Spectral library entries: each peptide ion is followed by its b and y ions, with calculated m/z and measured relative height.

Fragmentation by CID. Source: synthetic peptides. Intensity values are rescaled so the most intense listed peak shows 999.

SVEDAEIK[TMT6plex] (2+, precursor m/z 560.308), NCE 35
187.108,40 (b2);
316.150,70 (b3);
345.223,20 (y4^2);
376.276,999 (y1);
431.177,100 (b4);
467.258,280 (y6^2);
489.360,519 (y2);
502.214,190 (b5);
516.792,230 (y7^2);
618.402,300 (y3);
631.257,360 (b6);
689.440,80 (y4);
744.341,380 (b7);
804.466,90 (y5);
933.509,60 (y6)

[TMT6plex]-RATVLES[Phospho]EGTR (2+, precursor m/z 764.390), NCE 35
276.167,40 (y2);
315.118,100 (y5^2);
333.188,400 (y3);
379.639,50 (y6^2);
386.271,240 (b1);
436.181,20 (y7^2);
450.279,30 (b6^2);
457.308,130 (b2);
462.231,280 (y4);
533.778,100 (b7^2);
536.240,80 (y9^2);
558.356,250 (b3);
571.758,70 (y10^2);
598.300,60 (b8^2);
626.810,80 (b9^2);
629.229,729 (y5);
657.424,509 (b4);
677.334,240 (b10^2);
770.509,120 (b5);
871.356,280 (y7);
899.551,999 (b6);
970.424,100 (y8);
1066.550,80 (b7);
1071.472,130 (y9);
1142.509,170 (y10);
1195.592,190 (b8);
1353.661,130 (b10)

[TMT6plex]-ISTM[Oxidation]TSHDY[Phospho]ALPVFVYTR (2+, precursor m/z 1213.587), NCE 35
343.254,30 (b1);
430.286,50 (b2);
439.230,100 (y3);
531.334,70 (b3);
533.308,10 (y9^2);
538.298,60 (y4);
654.823,20 (y10^2);
678.369,60 (b4);
685.367,230 (y5);
712.336,20 (y11^2);
716.805,70 (b10^2);
773.347,30 (b11^2);
779.417,80 (b5);
780.866,40 (y12^2);
784.435,50 (y6);
821.873,40 (b12^2);
824.382,10 (y13^2);
866.449,60 (b6);
871.407,140 (b13^2);
874.906,20 (y14^2);
881.488,999 (y7);
944.941,50 (b14^2);
948.424,30 (y15^2);
994.572,160 (y8);
998.947,40 (y16^2);
1003.508,90 (b7);
1042.463,170 (y17^2);
1065.609,120 (y9);
1076.007,50 (b16^2);
1118.535,420 (b8);
1126.531,110 (b17^2);
1308.639,310 (y10);
1361.565,40 (b9);
1423.666,110 (y11);
1432.602,80 (b10);
1545.686,350 (b11);
1560.725,80 (y12);
1647.757,110 (y13);
1741.807,80 (b13);
1748.804,50 (y14);
1888.875,30 (b14);
1895.840,30 (y15);
1987.944,70 (b15)

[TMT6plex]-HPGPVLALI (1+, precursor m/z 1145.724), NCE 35
367.229,70 (b1);
464.282,120 (b2);
521.303,60 (b3);
625.428,30 (y6);
717.424,60 (b5);
779.503,999 (y8);
830.509,170 (b6);
901.546,240 (b7);
1014.630,440 (b8)

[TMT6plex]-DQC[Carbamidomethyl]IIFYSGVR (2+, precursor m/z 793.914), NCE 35
274.187,20 (y2);
331.209,30 (y3);
345.197,460 (b1);
418.241,90 (y4);
473.256,170 (b2);
581.304,230 (y5);
633.286,460 (b3);
728.373,450 (y6);
746.370,719 (b4);
841.457,509 (y7);
859.455,999 (b5);
954.541,300 (y8);
1006.523,729 (b6);
1114.571,350 (y9);
1169.586,280 (b7);
1242.630,729 (y10);
1256.618,120 (b8);
1313.640,150 (b9);
1412.708,160 (b10)

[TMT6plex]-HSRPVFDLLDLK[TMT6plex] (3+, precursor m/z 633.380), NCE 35
305.685,20 (b3^2);
359.239,20 (y4^2);
367.229,30 (b1);
376.276,310 (y1);
403.745,20 (b5^2);
454.261,10 (b2);
473.295,20 (y6^2);
477.280,60 (b6^2);
489.360,350 (y2);
534.793,999 (b7^2);
546.829,30 (y7^2);
591.335,130 (b8^2);
596.363,20 (y8^2);
604.387,220 (y3);
610.362,50 (b3);
647.877,80 (b9^2);
705.391,360 (b10^2);
707.415,20 (b4);
717.471,90 (y4);
761.933,80 (b11^2);
766.456,60 (y11^2);
806.483,10 (b5);
830.555,280 (y5);
945.582,20 (y6);
1068.579,20 (b7);
1181.663,10 (b8)

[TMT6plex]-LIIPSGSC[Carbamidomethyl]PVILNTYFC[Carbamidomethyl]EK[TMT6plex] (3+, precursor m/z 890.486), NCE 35
343.254,115 (b1);
376.276,609 (y1);
456.338,207 (b2);
488.244,46 (y5^2);
505.318,413 (y2);
538.768,46 (y6^2);
569.422,999 (b3);
595.789,69 (y7^2);
652.331,115 (y8^2);
665.349,539 (y3);
666.475,149 (b4);
708.873,80 (y9^2);
753.507,161 (b5);
758.408,115 (y10^2);
806.934,207 (y11^2);
810.529,184 (b6);
812.417,861 (y4);
897.561,138 (b7);
930.465,103 (y13^2);
958.976,46 (y14^2);
975.481,505 (y5);
1051.018,69 (y16^2);
1057.591,574 (b8);
1076.528,253 (y6);
1107.560,57 (y17^2);
1154.644,34 (b9);
1164.103,69 (y18^2);
1190.571,448 (y7);
1253.713,218 (b10);
1303.655,218 (y8);
1366.797,287 (b11);
1416.740,69 (y9);
1479.881,184 (b12);
1593.924,92 (b13);
1612.861,23 (y11);
1694.971,23 (b14);
1858.035,11 (b15)

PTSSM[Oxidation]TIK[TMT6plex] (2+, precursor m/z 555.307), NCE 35
199.108,70 (b2);
286.140,50 (b3);
369.225,60 (y4^2);
373.172,90 (b4);
376.276,999 (y1);
412.741,40 (y5^2);
456.257,170 (y6^2);
489.360,709 (y2);
506.781,150 (y7^2);
520.207,140 (b5);
590.407,529 (y3);
621.255,60 (b6);
734.339,110 (b7);
737.443,170 (y4);
824.475,190 (y5);
911.507,260 (y6);
1012.555,30 (y7)

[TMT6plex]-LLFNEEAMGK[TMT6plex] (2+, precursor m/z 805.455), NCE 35
343.254,729 (b1);
376.276,200 (y1);
433.297,559 (y2);
456.338,829 (b2);
564.338,500 (y3);
603.407,500 (b3);
634.331,60 (y9^2);
635.375,829 (y4);
717.450,450 (b4);
764.417,639 (y5);
846.492,549 (b5);
893.460,370 (y6);
975.535,699 (b6);
1007.503,799 (y7);
1046.572,509 (b7);
1154.571,999 (y8);
1177.612,350 (b8);
1234.634,150 (b9);
1267.655,829 (y9)

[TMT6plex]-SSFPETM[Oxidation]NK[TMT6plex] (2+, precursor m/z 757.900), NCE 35
317.202,140 (b1);
376.276,180 (y1);
404.234,360 (b2);
482.752,60 (y6^2);
490.319,140 (y2);
551.303,999 (b3);
637.354,60 (y3);
648.355,90 (b4);
738.402,280 (y4);
777.398,370 (b5);
867.444,30 (y5);
878.446,100 (b6);
964.497,979 (y6);
1025.481,60 (b7);
1111.566,120 (y7);
1139.524,60 (b8);
1198.598,140 (y8)

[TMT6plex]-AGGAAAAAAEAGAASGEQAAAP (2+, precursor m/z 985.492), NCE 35
486.287,71 (b4);
557.324,143 (b5);
628.362,285 (b6);
699.399,428 (b7);
730.337,71 (y8);
770.436,642 (b8);
801.374,71 (y9);
841.473,571 (b9);
872.411,71 (y10);
929.432,214 (y11);
970.516,500 (b10);
1041.553,785 (b11);
1098.574,214 (b12);
1169.611,928 (b13);
1240.648,999 (b14);
1327.680,214 (b15);
1513.744,214 (b17)

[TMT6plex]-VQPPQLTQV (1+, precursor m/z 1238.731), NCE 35
457.297,150 (b2);
554.350,30 (b3);
685.388,50 (y6);
779.461,110 (b5);
782.441,999 (y7);
892.545,370 (b6);
910.499,70 (y8);
993.593,180 (b7);
1121.652,220 (b8)

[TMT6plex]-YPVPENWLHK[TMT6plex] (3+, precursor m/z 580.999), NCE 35
257.171,270 (y2^2);
313.713,90 (y3^2);
376.276,350 (y1);
393.234,130 (b1);
406.753,60 (y4^2);
463.774,240 (y5^2);
490.286,30 (b2);
513.335,999 (y2);
528.295,20 (y6^2);
589.355,350 (b3);
626.419,240 (y3);
674.882,180 (y9^2);
683.361,150 (b9^2);
812.498,30 (y4);
815.450,200 (b5);
926.541,20 (y5);
929.493,330 (b6);
1115.572,90 (b7);
1152.636,10 (y7);
1228.656,120 (b8)

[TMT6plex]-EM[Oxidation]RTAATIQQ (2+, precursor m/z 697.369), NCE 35
275.135,44 (y2);
359.213,121 (b1);
388.219,22 (y3);
444.749,11 (y8^2);
453.239,22 (b6^2);
489.267,22 (y4);
503.763,77 (b7^2);
506.248,22 (b2);
560.304,165 (y5);
624.334,999 (b9^2);
631.341,22 (y6);
662.349,44 (b3);
732.389,11 (y7);
763.397,22 (b4);
834.434,33 (b5);
888.490,55 (y8);
905.471,55 (b6);
1006.519,55 (b7);
1035.525,99 (y9);
1119.603,132 (b8);
1247.661,44 (b9)